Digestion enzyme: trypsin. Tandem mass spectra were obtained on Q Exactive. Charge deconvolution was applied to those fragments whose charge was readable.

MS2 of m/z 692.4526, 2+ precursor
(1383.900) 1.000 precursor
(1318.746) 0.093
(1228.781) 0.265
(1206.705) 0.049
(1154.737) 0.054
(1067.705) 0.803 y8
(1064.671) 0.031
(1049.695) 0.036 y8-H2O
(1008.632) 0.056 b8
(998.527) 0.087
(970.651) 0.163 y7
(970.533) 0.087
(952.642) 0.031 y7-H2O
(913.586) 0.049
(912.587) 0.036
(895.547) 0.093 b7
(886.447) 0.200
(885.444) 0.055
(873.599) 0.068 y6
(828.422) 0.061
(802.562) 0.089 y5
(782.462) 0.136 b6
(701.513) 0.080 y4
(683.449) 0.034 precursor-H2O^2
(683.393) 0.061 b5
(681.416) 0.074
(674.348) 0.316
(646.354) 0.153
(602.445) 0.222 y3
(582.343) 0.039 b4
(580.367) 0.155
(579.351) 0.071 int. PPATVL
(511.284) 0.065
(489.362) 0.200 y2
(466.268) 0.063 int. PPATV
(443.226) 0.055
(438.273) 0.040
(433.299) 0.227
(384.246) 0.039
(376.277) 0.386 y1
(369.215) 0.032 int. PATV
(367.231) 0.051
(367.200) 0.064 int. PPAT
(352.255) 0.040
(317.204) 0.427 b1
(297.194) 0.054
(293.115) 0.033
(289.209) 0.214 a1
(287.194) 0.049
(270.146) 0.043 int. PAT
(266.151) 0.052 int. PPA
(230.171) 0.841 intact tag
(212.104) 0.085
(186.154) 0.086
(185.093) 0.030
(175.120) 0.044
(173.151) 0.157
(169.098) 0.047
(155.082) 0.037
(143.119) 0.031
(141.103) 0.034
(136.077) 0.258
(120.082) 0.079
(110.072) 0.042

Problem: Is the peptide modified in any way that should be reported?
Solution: Reportable modification: yes; a TMT 6/10/11-plex tag on the N-terminus and a TMT 6/10/11-plex tag on K9.

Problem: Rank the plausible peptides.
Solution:
1. [TMT6plex]-SPPATVLIK[TMT6plex] (confidence 0.99)

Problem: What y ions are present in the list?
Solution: y1, y2, y3, y4, y5, y6, y7 and y8.

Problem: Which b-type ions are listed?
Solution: b1, b4, b5, b6, b7 and b8.

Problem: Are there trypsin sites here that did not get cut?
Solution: No missed sites.

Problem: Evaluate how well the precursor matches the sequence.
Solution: Computed m/z 692.4524, giving +0.3 ppm error.